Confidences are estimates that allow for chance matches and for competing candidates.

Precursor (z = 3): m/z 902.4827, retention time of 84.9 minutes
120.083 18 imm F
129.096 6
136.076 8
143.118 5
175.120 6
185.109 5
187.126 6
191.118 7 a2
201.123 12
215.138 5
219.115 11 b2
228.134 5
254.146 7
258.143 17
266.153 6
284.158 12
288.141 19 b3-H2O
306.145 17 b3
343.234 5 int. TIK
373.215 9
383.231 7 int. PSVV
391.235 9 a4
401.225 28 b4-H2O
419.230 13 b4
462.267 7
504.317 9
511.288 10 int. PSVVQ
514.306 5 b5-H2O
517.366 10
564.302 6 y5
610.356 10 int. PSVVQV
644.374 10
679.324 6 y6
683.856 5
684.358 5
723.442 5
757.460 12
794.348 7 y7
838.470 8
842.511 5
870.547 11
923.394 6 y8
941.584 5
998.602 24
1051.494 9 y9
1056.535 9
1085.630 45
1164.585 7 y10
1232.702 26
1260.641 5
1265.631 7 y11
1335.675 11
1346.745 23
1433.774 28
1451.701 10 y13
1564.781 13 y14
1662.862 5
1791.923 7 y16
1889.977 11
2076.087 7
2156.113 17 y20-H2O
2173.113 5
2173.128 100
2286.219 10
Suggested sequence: FASLIPSVVQVLDATIKEN[+0.9840]DTTNTK
Probability: 98%
Formula: C119H197N29O42
Theoretical neutral mass: 2704.4171 Da
Precursor mass error: +3.4 ppm
Explained intensity: 33%
Cleavages seen: 13 of 24
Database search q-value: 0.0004

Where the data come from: Proteolysis: trypsin.